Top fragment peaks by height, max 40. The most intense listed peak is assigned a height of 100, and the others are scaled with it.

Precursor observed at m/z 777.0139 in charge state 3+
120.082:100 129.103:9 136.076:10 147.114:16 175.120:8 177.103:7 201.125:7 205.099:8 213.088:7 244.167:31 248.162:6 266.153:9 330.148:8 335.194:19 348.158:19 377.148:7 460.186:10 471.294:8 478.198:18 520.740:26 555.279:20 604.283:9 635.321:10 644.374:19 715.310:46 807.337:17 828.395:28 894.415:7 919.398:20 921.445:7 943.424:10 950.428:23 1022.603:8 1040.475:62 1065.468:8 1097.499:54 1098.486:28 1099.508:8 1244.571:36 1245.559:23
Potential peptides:
  FGGDTPYSIM[Oxidation]FGPDIC[Carbamidomethyl]GYSTK (99%)
PTMs: oxidation on M10 and carbamidomethylation on C16 | Elemental formula: C104H149N23O34S2 | Precursor error: +5.1 ppm | Matched intensity: 71% | Cleavages seen: 13 of 20 | Order not shown by the fragments: F1-G2, G3-D4, P6-M10, G17-Y18
Annotation: 147.11: y1; 248.16: y2; 335.19: y3; 555.28: y5; 715.31: y6; 828.40: y7; 943.42: y8; 1040.48: y9; 520.74: y9++; 1097.50: y10; 1244.57: y11; 205.10: b2; 377.15: b4; 478.20: b5; 129.10: y1-H2O; 460.19: b5-H2O; 807.34: b8-H2O; 177.10: a2; 201.13: int(SI); 213.09: int(PD); 330.15: int(PYS-H2O); 348.16: int(PYS); 120.08: F immonium; 136.08: Y immonium

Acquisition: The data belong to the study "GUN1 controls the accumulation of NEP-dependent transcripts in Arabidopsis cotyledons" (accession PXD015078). The sample comes from Arabidopsis thaliana. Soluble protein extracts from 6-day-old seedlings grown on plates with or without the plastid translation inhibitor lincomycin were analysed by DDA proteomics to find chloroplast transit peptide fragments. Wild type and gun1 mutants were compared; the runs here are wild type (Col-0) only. Sample details: strain: Col-0; genotype: wild type; material: seedlings (cotyledons); treatment: lincomycin; time: 6 days after sowing; extract: soluble protein fraction. Proteins were subjected to digestion with trypsin. The mass spectrometer was Q Exactive.